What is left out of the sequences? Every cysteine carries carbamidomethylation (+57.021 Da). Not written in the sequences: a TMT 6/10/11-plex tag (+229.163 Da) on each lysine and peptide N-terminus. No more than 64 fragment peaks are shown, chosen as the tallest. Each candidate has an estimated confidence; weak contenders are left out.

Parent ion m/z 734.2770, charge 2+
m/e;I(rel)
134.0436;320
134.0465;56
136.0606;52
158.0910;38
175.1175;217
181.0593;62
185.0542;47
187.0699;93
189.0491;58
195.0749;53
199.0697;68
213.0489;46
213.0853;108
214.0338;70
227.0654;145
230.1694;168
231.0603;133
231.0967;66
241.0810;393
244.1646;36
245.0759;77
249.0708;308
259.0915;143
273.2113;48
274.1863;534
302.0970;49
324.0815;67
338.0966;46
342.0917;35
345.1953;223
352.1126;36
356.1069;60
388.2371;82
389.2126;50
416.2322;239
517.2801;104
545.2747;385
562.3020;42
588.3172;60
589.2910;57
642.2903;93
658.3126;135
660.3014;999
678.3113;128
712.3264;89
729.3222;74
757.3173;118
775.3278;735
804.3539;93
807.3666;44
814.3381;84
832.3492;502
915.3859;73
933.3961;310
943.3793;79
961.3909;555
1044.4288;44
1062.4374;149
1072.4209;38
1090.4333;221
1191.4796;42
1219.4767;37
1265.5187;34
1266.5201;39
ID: DAEDDGEEEDD
ID confidence: 99%
Theoretical neutral mass: 1466.5372 Da; Mass error: +1.6 ppm; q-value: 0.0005; Protein match: Acidic leucine-rich nuclear phosphoprotein 32 family member E (ANP32E, Q9BTT0); Neutral mass: 1466.539 Da
Peak annotations:
- 134.0436: y1
- 187.0699: internal-GE
- 227.0654: internal-ED-H2O
- 230.1694: cleaved tag
- 231.0603: y2-H2O
- 231.0967: internal-EE-CO
- 241.0810: internal-EE-H2O
- 245.0759: internal-ED
- 249.0708: y2
- 259.0915: internal-EE
- 302.0970: internal-DGE
- 345.1953: b1
- 388.2371: a2
- 416.2322: b2
- 517.2801: a3
- 545.2747: b3
- 642.2903: b4-H2O
- 660.3014: b4
- 757.3173: b5-H2O
- 775.3278: b5
- 804.3539: a6
- 814.3381: b6-H2O
- 832.3492: b6
- 933.3961: a7
- 943.3793: b7-H2O
- 961.3909: b7
- 1062.4374: a8
- 1072.4209: b8-H2O
- 1090.4333: b8
- 1191.4796: a9
- 1219.4767: b9

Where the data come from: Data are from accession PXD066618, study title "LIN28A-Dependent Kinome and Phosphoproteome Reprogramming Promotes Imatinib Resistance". Sample species: Homo sapiens. The study compares the proteome and phosphoproteome of the K562 chronic myeloid leukemia cell line with an imatinib-resistant derivative (ImR), cultured with or without imatinib, to find mediators of tyrosine kinase inhibitor resistance. Further TMT plexes compare ImR cells with LIN28A shRNA knockdown against scrambled control, and K562 cells overexpressing LIN28A against empty vector. Each run is a high-pH fraction of one multiplexed TMT-11plex pool, so conditions are mixed within each run. Conditions of this sample: material: cells; medium: IMDM with GlutaMAX and 10% fetal bovine serum; extract: pSer/pThr phosphopeptides (Ti4+-IMAC). The peptides come from proteins digested with trypsin. Instrument: Q Exactive Plus, HCD.